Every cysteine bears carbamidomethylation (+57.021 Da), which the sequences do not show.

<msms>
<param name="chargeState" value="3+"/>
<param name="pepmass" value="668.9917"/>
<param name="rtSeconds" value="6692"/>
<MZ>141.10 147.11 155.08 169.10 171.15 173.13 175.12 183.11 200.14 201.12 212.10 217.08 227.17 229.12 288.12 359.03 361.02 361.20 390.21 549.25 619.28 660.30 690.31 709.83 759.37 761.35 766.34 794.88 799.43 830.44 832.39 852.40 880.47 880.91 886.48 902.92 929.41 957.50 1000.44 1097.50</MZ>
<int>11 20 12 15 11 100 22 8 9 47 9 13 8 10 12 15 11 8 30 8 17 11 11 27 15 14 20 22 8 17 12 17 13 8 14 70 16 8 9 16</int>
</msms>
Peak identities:
175.12  y1
361.20  y2
690.31  y5
761.35  y6
832.39  y7
799.43  b7
957.50  b9
Peptide: TRLEALDSASEAAEAEWR [fairly high]
Chemical formula: C84H133N25O32
Theoretical neutral mass: 2003.9548 Da
Matched intensity: 11%
Backbone bonds with an ion: 7 of 17
From protein: Clathrin light chain (CLTB, A0A671URV8)
Residues: 104-121

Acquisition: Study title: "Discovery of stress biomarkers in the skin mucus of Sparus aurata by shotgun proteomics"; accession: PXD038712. organism=Sparus aurata. Enzyme: trypsin. MS/MS acquired on Q Exactive.